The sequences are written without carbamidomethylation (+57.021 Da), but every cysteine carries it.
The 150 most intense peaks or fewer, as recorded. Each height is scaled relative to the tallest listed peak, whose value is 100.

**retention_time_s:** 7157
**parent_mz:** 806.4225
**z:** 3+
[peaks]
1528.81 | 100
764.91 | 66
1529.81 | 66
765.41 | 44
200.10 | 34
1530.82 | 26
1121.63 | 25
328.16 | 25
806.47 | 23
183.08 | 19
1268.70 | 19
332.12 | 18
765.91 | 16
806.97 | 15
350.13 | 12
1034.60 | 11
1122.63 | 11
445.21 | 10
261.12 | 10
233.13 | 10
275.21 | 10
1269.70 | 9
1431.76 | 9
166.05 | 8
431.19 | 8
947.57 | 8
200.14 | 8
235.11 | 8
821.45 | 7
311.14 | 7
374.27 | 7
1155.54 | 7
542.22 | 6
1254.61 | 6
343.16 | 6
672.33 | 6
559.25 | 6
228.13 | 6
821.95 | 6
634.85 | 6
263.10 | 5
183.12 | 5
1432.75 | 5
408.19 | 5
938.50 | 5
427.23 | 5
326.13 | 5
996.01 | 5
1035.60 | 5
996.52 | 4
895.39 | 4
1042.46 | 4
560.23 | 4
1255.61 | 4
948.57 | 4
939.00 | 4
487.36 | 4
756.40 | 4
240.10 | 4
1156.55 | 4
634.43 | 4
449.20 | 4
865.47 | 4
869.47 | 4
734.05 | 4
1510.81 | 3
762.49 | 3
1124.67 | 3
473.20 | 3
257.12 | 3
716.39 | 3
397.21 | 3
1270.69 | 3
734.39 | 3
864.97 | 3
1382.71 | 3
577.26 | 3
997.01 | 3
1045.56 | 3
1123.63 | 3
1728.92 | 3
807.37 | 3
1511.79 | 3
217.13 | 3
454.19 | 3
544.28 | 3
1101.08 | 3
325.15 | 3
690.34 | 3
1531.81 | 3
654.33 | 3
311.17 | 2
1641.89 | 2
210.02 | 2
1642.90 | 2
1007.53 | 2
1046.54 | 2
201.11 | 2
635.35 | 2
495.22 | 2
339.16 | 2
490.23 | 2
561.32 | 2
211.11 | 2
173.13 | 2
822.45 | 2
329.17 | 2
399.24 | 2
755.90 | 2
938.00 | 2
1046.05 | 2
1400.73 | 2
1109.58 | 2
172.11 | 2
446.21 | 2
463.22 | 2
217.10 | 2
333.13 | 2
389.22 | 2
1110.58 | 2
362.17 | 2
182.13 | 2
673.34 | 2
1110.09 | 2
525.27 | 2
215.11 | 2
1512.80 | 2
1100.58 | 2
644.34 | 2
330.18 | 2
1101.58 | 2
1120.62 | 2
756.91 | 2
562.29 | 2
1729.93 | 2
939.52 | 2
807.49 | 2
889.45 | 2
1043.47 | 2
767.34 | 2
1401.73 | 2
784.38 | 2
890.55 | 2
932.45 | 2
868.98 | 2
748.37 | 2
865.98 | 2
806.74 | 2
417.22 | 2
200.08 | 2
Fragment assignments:
y2	275.21
y3	374.27
y4	487.36
y5	634.43
y6	762.49
y7	890.55
y8	947.57
y9	1034.60
y10	1121.63
y10^2	561.32
y11	1268.70
y11^2	634.85
y12	1431.76
y12^2	716.39
y13	1528.81
y13^2	764.91
y14	1641.89
y14^2	821.45
y15	1728.92
y15^2	864.97
y16^2	938.50
y17^2	996.01
y18^2	1045.56
y19^2	1109.58
b2	200.10
b3	328.16
b4	427.23
b8	889.45
y13-H2O	1510.81
y13-NH3	1511.79
y13-H2O^2	755.90
y13-NH3^2	756.40
y19-H2O^2	1100.58
b2-NH3	183.08
b3-NH3	311.14
a2	172.11
a4	399.24
int(QV)	228.13
int(PY-CO)	233.13
int(FS)	235.11
int(QQ)	257.12
int(PY)	261.12
int(DF)	263.10
int(DFS-H2O)	332.12
int(QVD)	343.16
int(DFS)	350.13
int(PYF)	408.19
int(VDFS)	449.20
int(QVDF)	490.23
int(PYFS)	495.22
b2 iso1	201.11
b3 iso1	329.17
y11^2 iso1	635.35
y13-NH3^2 iso1	756.91
y13^2 iso1	765.41
y13^2 iso2	765.91
y14^2 iso1	821.95
y14^2 iso2	822.45
y15^2 iso1	865.47
y15^2 iso2	865.98
y16^2 iso1	939.00
y8 iso1	948.57
y17^2 iso1	996.52
y17^2 iso2	997.01
y9 iso1	1035.60
y18^2 iso1	1046.05
y19-H2O^2 iso1	1101.08
y19-H2O^2 iso2	1101.58
y19^2 iso1	1110.09
y19^2 iso2	1110.58
y10 iso1	1122.63
y10 iso2	1123.63
y11 iso1	1269.70
y11 iso2	1270.69
y13-NH3 iso1	1512.80
y13 iso1	1529.81
y13 iso2	1530.82
y13 iso3	1531.81
y14 iso1	1642.90
y15 iso1	1729.93
Peptide: AQQVDFSIPYFSSGQQFIVKK, probability 99%
Modifications: none | Formula: C113H169N27O32 | Calculated mass: 2416.2427 Da | Error: +1.2 ppm | Protein match: Probable binding protein component of ABC transporter (PA2204, Q9I1R3) | Protein positions: 106-126 | Residues whose order the peaks leave open: A1-Q2

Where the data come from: The sample comes from Pseudomonas aeruginosa PAO1. Conditions of this sample: strain: PAO1; material: cell lysate; medium: iron-starvation medium. The protein sample was treated with trypsin for digestion. The instrument was Q Exactive.